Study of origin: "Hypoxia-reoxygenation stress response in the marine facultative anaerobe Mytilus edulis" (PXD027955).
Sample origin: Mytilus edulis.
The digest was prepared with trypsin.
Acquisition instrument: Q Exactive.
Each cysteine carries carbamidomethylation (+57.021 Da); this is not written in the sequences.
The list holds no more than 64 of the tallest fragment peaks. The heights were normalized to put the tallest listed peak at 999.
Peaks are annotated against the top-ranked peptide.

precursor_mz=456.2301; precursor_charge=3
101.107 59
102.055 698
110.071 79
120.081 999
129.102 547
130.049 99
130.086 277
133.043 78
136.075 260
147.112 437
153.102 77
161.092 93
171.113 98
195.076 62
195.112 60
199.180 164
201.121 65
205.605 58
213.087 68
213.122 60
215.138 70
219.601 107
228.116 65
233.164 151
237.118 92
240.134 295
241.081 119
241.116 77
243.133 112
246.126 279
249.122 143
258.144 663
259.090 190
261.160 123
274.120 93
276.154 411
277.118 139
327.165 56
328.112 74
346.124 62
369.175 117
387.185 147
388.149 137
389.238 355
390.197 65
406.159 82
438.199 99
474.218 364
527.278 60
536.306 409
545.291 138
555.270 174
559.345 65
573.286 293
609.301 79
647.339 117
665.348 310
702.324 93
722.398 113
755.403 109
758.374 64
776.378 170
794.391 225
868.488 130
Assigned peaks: nothing assigned
Rank 1: none found